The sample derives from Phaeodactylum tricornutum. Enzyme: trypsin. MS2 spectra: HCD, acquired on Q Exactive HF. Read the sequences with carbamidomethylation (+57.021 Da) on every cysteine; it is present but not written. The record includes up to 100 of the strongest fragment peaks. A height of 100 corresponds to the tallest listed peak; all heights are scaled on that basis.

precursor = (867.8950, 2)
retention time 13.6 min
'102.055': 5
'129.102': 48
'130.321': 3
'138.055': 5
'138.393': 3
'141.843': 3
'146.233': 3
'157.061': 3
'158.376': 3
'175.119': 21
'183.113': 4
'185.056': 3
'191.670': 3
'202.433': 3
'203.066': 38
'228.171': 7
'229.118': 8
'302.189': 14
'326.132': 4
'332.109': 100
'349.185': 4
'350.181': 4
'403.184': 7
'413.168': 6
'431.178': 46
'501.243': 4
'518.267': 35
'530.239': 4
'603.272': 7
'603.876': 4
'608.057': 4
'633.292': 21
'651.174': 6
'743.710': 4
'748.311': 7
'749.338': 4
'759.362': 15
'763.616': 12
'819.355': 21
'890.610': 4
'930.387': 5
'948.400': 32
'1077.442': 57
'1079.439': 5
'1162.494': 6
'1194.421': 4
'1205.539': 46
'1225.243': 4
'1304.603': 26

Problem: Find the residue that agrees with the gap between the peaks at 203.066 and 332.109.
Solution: The residue mass of glutamate (E) is 129.043, which matches the gap of 129.043.

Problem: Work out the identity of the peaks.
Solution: 175.119 y1 +R, 518.267 y4 +NTQ, 633.292 y5 +D, 819.355 y7 +AD, 948.400 y8 +E, 1077.442 y9 +E, 1205.539 y10 +K, 603.272 y10²⁺, 1304.603 y11 +V, 203.066 b2 +SD, 332.109 b3 +E, 431.178 b4 +V, 530.239 b5 +V, 501.243 y4-NH3, 930.387 y8-H2O, 185.056 b2-H2O, 413.168 b4-H2O, 403.184 a4, 228.171 internal-VK, 229.118 internal-EV, 102.055 immonium E

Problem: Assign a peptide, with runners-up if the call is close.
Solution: SDEVVKEEADDNTQR (near certain, 99%)

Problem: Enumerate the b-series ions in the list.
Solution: b2, b3, b4 and b5.

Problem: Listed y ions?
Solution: y1, y4, y5, y7, y8, y9, y10 and y11.

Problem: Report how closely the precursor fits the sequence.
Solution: Theoretical m/z 867.8925; mass error +2.9 ppm.

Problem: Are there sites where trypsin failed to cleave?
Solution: missed=1; after K6.